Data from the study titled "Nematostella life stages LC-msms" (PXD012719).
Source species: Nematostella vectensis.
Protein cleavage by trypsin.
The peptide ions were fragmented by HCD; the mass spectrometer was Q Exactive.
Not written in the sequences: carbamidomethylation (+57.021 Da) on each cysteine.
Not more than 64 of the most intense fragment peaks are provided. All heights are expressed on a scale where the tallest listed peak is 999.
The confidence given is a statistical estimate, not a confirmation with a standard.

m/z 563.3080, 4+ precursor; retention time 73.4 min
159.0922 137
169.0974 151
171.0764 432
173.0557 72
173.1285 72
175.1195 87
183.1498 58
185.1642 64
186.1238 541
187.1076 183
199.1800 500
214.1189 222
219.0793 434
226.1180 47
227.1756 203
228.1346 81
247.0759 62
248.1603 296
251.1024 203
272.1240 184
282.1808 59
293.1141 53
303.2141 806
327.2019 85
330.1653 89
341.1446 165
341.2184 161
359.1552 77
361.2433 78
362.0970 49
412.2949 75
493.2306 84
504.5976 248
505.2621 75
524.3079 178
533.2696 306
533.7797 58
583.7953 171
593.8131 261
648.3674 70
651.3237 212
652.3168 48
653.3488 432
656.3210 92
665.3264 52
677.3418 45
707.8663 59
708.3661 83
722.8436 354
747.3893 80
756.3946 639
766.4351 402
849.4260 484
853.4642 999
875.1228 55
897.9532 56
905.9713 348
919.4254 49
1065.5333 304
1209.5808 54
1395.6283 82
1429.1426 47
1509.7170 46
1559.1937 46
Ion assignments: 175.1195 -> y1, 303.2141 -> y2, 593.8131 -> y10 2+, 651.3237 -> y11 2+, 707.8663 -> y12 2+, 756.3946 -> y13 2+, 504.5976 -> y13 3+, 849.4260 -> y15 2+, 905.9713 -> y16 2+, 227.1756 -> b2, 341.2184 -> b3, 199.1800 -> a2, 327.2019 -> int(INV), 330.1653 -> int(VET), 708.3661 -> y12 2+ 13C
Best match: IINVIGEPIDERGPVETDKR
Confidence: 0.99
Modified residues: none; Monoisotopic mass: 2249.2016 Da; Mass error: +0.6 ppm; Matched intensity: 35%; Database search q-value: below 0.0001; Observed mass: 2249.203 Da